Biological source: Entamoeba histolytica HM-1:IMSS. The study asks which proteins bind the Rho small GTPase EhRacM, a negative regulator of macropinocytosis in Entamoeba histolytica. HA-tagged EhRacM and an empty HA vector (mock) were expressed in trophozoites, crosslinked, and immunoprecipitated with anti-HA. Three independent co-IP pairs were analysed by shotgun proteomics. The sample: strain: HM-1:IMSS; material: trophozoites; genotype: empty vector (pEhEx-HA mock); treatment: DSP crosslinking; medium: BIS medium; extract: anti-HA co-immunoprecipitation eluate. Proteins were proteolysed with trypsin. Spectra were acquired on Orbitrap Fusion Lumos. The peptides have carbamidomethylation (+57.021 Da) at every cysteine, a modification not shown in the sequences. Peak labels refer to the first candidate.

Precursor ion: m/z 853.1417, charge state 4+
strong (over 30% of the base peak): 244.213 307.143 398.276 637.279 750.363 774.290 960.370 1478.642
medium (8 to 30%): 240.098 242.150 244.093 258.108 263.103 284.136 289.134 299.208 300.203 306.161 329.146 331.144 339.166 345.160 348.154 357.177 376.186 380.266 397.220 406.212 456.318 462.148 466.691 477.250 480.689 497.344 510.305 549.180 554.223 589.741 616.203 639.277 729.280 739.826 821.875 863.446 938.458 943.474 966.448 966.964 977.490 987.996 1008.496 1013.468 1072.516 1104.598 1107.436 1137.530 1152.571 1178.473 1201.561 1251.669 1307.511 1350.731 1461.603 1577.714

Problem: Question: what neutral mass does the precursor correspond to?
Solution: 3408.538 Da, which is the difference m/z − 1.00728 multiplied by 4.

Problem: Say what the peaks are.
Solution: int. EQ-H2O at 240.098 | int. EQ at 258.108 | y2-H2O at 289.134 | int. GIK at 299.208 | y2 at 307.143 | int. AEQ at 329.146 | int. CAV at 331.144 | int. EQV-H2O at 339.166 | int. ICA at 345.160 | int. FAE at 348.154 | int. EQV at 357.177 | int. VGIK at 398.276 | y3 at 406.212 | b4 at 462.148 | y4 at 477.250 | b5 at 549.180 | int. PEDCN at 616.203 | y5 at 637.279 | y12^2 at 739.826 | y6 at 750.363 | b7 at 774.290 | y7 at 863.446 | y16^2 at 938.458 | b8 at 960.370 | y8 at 977.490 | y17^2 at 987.996 | b9 at 1107.436 | y9 at 1137.530 | b10 at 1178.473 | b11 at 1307.511 | y12-NH3 at 1461.603 | y12 at 1478.642 | y13 at 1577.714

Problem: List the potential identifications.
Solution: CPGM(ox)SPQWFAEQVGIKVPEDCNIICAVCK - very strong

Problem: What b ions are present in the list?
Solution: b4, b5, b7, b8, b9, b10 and b11.

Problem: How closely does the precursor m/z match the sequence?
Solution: Using the theoretical m/z of 853.1431, one obtains an error of -1.7 ppm.

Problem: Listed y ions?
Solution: y2, y3, y4, y5, y6, y7, y8, y9, y12, y13, y16 and y17.

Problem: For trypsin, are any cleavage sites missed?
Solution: 1 in total, after K16.